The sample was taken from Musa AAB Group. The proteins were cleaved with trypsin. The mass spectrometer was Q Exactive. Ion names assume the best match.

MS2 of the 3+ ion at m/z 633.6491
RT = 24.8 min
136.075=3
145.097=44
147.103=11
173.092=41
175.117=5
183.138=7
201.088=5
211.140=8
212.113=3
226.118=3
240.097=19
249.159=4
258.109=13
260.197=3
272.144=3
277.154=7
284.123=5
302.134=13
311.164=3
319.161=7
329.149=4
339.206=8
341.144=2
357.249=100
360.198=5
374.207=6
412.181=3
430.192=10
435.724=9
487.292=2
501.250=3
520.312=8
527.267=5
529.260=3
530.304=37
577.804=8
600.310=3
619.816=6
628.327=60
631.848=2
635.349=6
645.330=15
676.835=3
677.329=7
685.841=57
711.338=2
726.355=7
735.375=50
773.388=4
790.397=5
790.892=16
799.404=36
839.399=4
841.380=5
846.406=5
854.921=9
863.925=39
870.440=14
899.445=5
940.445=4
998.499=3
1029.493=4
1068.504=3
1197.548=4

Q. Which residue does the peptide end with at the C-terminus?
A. It is arginine (R).

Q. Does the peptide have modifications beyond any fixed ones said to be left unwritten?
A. Negative.

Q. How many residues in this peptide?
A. Residue count: 17.

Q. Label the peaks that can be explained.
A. 175.117 -> y1 +R; 360.198 -> y3 +AN; 530.304 -> y5 +GL; 645.330 -> y6 +D; 773.388 -> y7 +Q; 870.440 -> y8 +P; 435.724 -> y8++; 998.499 -> y9 +Q; 577.804 -> y10++ +R; 628.327 -> y11++ +T; 685.841 -> y12++ +D; 735.375 -> y13++ +V; 799.404 -> y14++ +Q; 863.925 -> y15++ +E; 899.445 -> y16++ +A; 173.092 -> b2 +TA; 302.134 -> b3 +E; 430.192 -> b4 +Q; 529.260 -> b5 +V; 1029.493 -> b9; 619.816 -> y11-NH3++; 676.835 -> y12-H2O++; 677.329 -> y12-NH3++; 790.397 -> y14-H2O++; 790.892 -> y14-NH3++; 854.921 -> y15-H2O++; 284.123 -> b3-H2O; 412.181 -> b4-H2O; 145.097 -> a2; 201.088 -> AE internal; 226.118 -> QP internal; 240.097 -> EQ-H2O internal; 258.109 -> EQ internal; 341.144 -> PQD internal

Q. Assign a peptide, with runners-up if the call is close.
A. TAEQVDTRQPQDGLANR, 0.99

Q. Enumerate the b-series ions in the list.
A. b2, b3, b4, b5 and b9.

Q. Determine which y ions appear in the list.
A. y1, y3, y5, y6, y7, y8, y9, y10, y11, y12, y13, y14, y15 and y16.

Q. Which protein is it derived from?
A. (wild Malaysian banana) hypothetical protein (GSMUA_91550.1, A0A804KCN8, Musa acuminata), residues 73 to 89.

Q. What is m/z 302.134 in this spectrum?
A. Ion b3 is the peak at m/z 302.134: the first 3 residues (TAE), charge 1+.